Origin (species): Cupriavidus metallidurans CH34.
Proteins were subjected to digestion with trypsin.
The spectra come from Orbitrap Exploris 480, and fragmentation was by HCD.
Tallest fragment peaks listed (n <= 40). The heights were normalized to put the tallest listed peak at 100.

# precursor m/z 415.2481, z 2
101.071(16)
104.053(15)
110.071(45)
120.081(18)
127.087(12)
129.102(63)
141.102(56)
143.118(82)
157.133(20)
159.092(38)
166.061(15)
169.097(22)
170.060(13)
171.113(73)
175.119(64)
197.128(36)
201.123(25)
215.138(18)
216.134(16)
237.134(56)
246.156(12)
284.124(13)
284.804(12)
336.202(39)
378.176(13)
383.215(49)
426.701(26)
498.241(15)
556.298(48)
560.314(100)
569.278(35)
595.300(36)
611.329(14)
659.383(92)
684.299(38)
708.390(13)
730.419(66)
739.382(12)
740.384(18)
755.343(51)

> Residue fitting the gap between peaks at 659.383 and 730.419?
The residue mass of alanine (A) is 71.037, which matches the gap of 71.036.

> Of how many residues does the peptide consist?
A total of 8 residues.

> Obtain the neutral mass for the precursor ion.
Evaluating 2 × (m/z − 1.00728) gives 828.482 Da.

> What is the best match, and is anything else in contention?
VAVGQTVR
Conf.: confident, 99%
Not ruled out: n/a

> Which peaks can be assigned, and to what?
ion	m/z
imm(Q)	101.071
a2	143.118
b2	171.113
y1	175.119
y5	560.314
y6	659.383
y7	730.419

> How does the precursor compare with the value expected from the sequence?
m/z calculated: 415.2482. Resulting error: -0.1 ppm.

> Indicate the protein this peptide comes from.
Heavy metal cation tricomponent efflux membrane fusion protein NimB (CzcB-like) (nimB, Q1LBD5), residues 90 to 97.

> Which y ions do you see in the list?
y1, y5, y6 and y7.